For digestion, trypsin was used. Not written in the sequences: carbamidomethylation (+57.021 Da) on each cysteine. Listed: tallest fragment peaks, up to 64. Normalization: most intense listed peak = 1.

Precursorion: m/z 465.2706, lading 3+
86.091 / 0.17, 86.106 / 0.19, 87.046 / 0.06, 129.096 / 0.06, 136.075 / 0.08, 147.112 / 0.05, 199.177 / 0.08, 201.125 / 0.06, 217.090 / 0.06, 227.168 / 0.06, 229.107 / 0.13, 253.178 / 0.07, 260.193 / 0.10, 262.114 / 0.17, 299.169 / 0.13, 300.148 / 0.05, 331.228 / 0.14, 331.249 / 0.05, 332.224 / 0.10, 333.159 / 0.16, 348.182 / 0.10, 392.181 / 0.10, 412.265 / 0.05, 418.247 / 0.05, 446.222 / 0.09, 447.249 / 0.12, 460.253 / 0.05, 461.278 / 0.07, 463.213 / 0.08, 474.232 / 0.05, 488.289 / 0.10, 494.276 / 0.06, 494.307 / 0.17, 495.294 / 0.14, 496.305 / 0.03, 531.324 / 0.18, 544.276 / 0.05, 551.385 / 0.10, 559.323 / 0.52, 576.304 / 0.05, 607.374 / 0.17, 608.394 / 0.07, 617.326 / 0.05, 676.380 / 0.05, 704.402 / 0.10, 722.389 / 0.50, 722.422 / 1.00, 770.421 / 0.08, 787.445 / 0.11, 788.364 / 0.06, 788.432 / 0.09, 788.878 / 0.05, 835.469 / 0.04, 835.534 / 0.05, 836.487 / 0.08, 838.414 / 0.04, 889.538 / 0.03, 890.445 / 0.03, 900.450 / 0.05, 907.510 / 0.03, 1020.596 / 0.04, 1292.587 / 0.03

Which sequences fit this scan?
1) LIFNALDLYALK, 0.95

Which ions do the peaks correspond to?
147.11	y1
260.19	y2
331.23	y3
607.37	y5
722.42	y6
418.25	y7^2
488.29	b4
559.32	b5
787.45	b7
704.40	y6-H2O
770.42	b7-NH3
199.18	a2
531.32	a5
299.17	int NAL
392.18	int DLY
463.21	int DLYA
136.08	imm(Y)

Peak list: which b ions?
b4, b5 and b7.